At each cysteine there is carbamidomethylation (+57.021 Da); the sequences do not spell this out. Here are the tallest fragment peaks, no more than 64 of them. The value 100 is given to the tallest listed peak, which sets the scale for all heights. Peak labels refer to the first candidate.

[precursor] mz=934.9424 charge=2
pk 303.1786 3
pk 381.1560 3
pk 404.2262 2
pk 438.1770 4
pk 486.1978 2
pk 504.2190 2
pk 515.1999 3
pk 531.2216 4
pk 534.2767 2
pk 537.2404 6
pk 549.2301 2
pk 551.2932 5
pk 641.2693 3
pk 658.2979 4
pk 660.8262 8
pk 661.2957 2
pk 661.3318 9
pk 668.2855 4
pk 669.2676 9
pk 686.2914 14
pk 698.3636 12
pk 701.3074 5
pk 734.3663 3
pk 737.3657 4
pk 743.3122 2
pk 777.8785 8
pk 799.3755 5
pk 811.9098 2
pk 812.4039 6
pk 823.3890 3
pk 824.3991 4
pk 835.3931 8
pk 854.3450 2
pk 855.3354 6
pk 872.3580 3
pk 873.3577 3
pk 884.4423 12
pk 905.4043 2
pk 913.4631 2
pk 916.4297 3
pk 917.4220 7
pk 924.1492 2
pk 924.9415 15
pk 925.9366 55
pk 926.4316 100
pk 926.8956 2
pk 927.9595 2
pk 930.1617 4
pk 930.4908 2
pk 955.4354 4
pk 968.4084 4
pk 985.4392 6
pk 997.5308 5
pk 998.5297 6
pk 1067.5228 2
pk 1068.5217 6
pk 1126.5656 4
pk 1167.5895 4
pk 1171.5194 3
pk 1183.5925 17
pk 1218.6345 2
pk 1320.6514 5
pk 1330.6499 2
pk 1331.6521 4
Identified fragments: 303.1786 y2 +QR | 404.2262 y3 +T | 551.2932 y4 +F | 698.3636 y5 +F | 884.4423 y6 +W | 997.5308 y7 +L | 1126.5656 y8 +E | 1183.5925 y9 +G | 1320.6514 y10 +H | 660.8262 y10(2+) | 734.3663 y11(2+) +F | 777.8785 y12(2+) +S | 835.3931 y13(2+) +D | 549.2301 b5 | 686.2914 b6 +H | 743.3122 b7 +G | 872.3580 b8 +E | 985.4392 b9 +L | 1171.5194 b10 +W | 531.2216 b5-H2O | 668.2855 b6-H2O | 669.2676 b6-NH3 | 854.3450 b8-H2O | 855.3354 b8-NH3 | 968.4084 b9-NH3 | 658.2979 a6 | 925.9366 prec-H2O(2+) | 926.4316 prec-NH3(2+) | 661.3318 y10(2+) isotope | 998.5297 y7 isotope
Ranked matches:
* QADSFHGELWFFTQR: secure
Modifications: none | Molecular formula: C87H117N23O24 | Calculated monoisotopic mass: 1867.8642 Da | Matched intensity: 73% | Cleavages seen: 12 of 14 | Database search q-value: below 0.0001

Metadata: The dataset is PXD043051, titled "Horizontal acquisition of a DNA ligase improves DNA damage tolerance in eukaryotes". The sample was prepared from Adineta vaga. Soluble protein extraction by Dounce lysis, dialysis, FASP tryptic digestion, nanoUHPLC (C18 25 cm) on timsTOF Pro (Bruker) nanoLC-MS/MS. Experimental condition: material: whole animal soluble protein extract. Proteolysis: trypsin. The data come from timsTOF Pro.